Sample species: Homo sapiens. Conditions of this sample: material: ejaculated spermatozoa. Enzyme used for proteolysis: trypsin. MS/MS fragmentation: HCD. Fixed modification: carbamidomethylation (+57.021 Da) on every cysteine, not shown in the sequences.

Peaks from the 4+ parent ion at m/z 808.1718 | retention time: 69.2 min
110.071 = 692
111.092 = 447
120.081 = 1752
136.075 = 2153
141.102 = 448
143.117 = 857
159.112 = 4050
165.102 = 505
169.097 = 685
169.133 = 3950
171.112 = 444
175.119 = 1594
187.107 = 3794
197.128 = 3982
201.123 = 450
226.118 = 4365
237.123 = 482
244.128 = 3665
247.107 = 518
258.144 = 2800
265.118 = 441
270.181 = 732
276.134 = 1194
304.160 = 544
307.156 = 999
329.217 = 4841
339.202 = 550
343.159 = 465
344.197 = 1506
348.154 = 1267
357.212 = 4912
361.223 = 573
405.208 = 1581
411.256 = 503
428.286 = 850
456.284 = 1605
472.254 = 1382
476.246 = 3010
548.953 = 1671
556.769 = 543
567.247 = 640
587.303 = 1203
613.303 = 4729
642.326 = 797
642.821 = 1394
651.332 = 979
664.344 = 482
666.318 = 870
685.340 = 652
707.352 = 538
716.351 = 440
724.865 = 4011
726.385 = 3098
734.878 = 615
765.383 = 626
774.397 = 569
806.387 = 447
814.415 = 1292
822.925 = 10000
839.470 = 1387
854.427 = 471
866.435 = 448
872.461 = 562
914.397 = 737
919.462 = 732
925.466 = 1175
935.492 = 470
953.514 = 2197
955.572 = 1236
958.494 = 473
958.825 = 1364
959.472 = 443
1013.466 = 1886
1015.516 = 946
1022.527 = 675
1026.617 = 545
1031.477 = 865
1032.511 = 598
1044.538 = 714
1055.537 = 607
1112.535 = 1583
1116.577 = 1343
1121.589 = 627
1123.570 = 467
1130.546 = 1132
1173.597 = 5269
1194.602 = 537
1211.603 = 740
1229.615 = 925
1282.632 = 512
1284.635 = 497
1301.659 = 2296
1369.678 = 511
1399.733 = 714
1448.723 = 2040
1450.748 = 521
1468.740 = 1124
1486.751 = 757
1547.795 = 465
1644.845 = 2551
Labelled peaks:
175.119	y1
304.160	y2
405.208	y3
476.246	y4
613.303	y5
307.156	y5²⁺
726.385	y6
839.470	y7
953.514	y8
1116.577	y9
1173.597	y10
587.303	y10²⁺
1301.659	y11
651.332	y11²⁺
1448.723	y12
724.865	y12²⁺
1547.795	y13
774.397	y13²⁺
1644.845	y14
822.925	y14²⁺
548.953	y14³⁺
872.461	y15²⁺
925.466	y25³⁺
958.494	y26³⁺
187.107	b2
244.128	b3
357.212	b4
456.284	b5
1022.527	b11
1121.589	b12
1486.751	b15
1284.635	y11-NH3
642.326	y11-H2O²⁺
642.821	y11-NH3²⁺
716.351	y12-NH3²⁺
814.415	y14-NH3²⁺
169.097	b2-H2O
226.118	b3-H2O
339.202	b4-H2O
1468.740	b15-H2O
734.878	b15-H2O²⁺
159.112	a2
329.217	a4
428.286	a5
143.117	GL-CO internal
169.133	VP-CO internal
171.112	GL internal
197.128	VP internal
201.123	VT internal
237.123	TY-CO internal
247.107	TY-H2O internal
258.144	SGL internal
265.118	TY internal
270.181	GLV internal
276.134	FQ internal
344.197	PVF internal
472.254	PVFQ internal
110.071	imm. H
120.081	imm. F
136.075	imm. Y
958.825	y26³⁺ isotope
Sequence: VSGLVVDTGHGVTYTVPVFQGYNLLHATER (confidence 0.99)
Modifications: none
Elemental formula: C146H225N39O44
Theoretical neutral mass: 3228.6568 Da
Mass error: +0.4 ppm
Backbone bonds with an ion: 21 of 29